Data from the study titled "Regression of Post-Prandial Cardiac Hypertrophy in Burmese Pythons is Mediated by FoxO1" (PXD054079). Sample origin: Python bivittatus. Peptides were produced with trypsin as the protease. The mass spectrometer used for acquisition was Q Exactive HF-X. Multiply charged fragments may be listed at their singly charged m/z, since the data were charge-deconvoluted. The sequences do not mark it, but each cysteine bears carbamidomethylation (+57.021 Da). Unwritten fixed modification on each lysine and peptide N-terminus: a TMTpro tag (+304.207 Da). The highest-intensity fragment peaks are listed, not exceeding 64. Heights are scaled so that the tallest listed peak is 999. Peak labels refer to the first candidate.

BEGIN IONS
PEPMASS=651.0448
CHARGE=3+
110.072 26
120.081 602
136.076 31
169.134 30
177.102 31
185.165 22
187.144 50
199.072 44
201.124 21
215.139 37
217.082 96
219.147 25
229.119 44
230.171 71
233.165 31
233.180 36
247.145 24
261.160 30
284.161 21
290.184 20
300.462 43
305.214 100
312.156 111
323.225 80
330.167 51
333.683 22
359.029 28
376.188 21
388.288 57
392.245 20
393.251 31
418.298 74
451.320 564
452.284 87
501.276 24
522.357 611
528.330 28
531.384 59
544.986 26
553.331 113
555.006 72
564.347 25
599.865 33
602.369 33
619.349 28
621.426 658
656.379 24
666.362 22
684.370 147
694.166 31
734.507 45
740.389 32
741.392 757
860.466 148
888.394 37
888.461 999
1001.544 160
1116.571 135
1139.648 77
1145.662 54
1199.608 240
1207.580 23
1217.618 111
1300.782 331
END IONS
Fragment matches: y1 +K 451.320; y2 +A 522.357; y3 +V 621.426; y4 +I 734.507; b1 +F 452.284; b2 +T 553.331; b3 +M 684.370; b4 +G 741.392; b5 +F 888.461; b6 +I 1001.544; b7 +D 1116.571; b8 +T 1217.618; b3-H2O 666.362; b8-H2O 1199.608; a3 656.379; a5 860.466; internal TI-CO 187.144; internal DT-H2O 199.072; internal ID-CO 201.124; internal TI 215.139; internal DT 217.082; internal ID 229.119; internal FI-CO 233.165; internal FI 261.160; internal IDT-H2O 312.156; internal IDT 330.167; internal FID 376.188; imm F 120.081; intact tag 305.214
Possible identities: {"FTMGFIDTIVAK": "firm, 99%"}
Modifications: only the fixed ones | Chemical formula: C79[13C]14H149N15[15N]4O23S | Share of listed intensity explained: 79% | Backbone bonds with an ion: 11 of 11 | Source protein: ATP-binding cassette sub-family D member 3 (ABCD3, A0A9F5MUD3) | Protein positions: 316-327 | Taxon: Python bivittatus | Neutral mass: 1950.113 Da